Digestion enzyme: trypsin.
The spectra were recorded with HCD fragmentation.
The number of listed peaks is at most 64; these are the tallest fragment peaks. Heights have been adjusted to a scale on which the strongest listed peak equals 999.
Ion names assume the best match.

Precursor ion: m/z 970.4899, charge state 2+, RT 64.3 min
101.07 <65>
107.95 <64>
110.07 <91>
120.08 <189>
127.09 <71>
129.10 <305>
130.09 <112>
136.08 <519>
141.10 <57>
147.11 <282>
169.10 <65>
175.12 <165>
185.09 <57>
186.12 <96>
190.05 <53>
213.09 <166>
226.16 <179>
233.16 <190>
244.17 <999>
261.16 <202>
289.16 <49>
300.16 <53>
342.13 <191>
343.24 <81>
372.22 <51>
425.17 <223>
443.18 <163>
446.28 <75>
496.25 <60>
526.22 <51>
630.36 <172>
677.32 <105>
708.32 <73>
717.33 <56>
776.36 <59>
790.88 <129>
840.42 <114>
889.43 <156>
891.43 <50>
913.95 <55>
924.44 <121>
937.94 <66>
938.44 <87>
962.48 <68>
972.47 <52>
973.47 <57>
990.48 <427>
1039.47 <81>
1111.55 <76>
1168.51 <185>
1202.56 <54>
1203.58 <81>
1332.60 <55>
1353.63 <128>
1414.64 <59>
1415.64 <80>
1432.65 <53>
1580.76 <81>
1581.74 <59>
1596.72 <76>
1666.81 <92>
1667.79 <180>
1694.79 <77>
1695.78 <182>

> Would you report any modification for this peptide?
Yes, report carbamidomethylation on K7.

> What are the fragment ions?
immonium F = 120.08, immonium Y = 136.08, y1 = 175.12, a2 = 233.16, b2 = 261.16, y10++ = 677.32, y13++ = 790.88, y14++ = 840.42, y15++ = 913.95, y7 = 924.44, y8 = 1039.47, y9 = 1168.51, y10 = 1353.63, y13 = 1580.76

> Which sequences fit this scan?
1. IFVGGIK[Carbamidomethyl]EDTEEYNLR	90%

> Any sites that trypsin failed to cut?
Zero missed sites.

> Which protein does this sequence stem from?
Heterogeneous nuclear ribonucleoprotein A3 (HNRNPA3, P51991, Homo sapiens), residues 128 to 143.